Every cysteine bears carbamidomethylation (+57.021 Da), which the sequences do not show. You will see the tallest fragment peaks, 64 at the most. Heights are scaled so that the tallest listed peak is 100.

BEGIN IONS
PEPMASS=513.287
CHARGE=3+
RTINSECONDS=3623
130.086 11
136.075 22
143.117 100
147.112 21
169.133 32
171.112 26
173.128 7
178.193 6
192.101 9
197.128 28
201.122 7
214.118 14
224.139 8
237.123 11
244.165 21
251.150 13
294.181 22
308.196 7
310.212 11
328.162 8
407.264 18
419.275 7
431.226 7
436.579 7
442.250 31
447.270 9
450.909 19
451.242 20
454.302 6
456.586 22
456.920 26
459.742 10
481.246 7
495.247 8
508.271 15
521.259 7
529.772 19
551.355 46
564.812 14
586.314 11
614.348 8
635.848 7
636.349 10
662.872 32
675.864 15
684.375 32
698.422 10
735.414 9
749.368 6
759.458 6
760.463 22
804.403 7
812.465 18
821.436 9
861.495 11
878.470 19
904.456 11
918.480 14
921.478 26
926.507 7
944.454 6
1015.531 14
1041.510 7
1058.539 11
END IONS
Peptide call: AVPVLHGEGNR[+0.9840]LFK [75%]; alternatively AVPVLHGEGN[+0.9840]RLFK [20%]
The peaks do not settle the modification site.
Measured neutral mass: 1536.839 Da
Fragment annotation (top candidate): 130.086: y1-NH3; 143.117: a2; 147.112: y1; 171.112: b2; 294.181: y2; 310.212: internal PVL; 407.264: y3; 447.270: internal PVLH; 456.586: y12+++; 456.920: y12+++ iso1; 521.259: y9-NH3++; 529.772: y9++; 586.314: y10++; 635.848: y11++; 636.349: y11++ iso1; 675.864: y12-NH3++; 684.375: y12++; 735.414: y6; 904.456: y8-NH3; 921.478: y8; 1041.510: y9-NH3; 1058.539: y9

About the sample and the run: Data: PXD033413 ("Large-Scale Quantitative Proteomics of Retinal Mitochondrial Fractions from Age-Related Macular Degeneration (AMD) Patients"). Sample from Homo sapiens. Sample details: material: retinal pigment epithelium, organelle-enriched fraction; clinical group: early AMD (Minnesota Grading System stage 2). Protein cleavage by trypsin. Mass spectrometer used: Orbitrap Fusion Lumos.